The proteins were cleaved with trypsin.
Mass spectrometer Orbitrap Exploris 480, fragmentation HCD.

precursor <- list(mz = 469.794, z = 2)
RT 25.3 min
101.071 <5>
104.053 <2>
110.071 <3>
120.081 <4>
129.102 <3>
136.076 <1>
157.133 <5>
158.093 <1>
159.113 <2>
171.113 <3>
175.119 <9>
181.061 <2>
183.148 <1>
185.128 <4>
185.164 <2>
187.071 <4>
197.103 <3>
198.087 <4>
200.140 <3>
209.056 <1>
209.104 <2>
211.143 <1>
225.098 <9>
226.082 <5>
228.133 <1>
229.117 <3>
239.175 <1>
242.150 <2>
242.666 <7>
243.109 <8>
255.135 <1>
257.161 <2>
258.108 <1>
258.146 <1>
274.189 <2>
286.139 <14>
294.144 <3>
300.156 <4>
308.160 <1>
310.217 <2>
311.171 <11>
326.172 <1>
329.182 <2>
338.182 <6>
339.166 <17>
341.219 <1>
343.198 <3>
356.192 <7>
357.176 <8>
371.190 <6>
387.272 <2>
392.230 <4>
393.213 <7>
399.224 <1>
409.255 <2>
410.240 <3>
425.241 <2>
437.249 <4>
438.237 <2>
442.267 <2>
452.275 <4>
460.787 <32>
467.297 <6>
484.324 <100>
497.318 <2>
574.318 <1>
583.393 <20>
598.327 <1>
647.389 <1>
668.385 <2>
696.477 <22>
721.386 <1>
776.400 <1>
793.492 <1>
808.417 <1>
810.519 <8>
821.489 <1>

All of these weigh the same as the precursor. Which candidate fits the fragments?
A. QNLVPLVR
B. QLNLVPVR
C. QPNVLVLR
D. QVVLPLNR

A

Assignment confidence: 0.99
Explained peaks: 101.071 is a1+, 158.093 is y1-NH3+, 175.119 is y1+, 183.148 is internal PL-CO, 200.140 is internal NL-CO, 211.143 is internal PL, 225.098 is b2-H2O+, 226.082 is b2-NH3+, 228.133 is internal NL, 242.666 is y4++, 243.109 is b2+, 257.161 is y2-NH3+, 274.189 is y2+, 338.182 is b3-H2O+, 339.166 is b3-NH3+, 356.192 is b3+, 387.272 is y3+, 437.249 is b4-H2O+, 438.237 is b4-NH3+, 460.787 is precursor-H2O++, 467.297 is y4-NH3+, 484.324 is y4+, 583.393 is y5+, 647.389 is b6-H2O+, 696.477 is y6+, 793.492 is y7-NH3+, 810.519 is y7+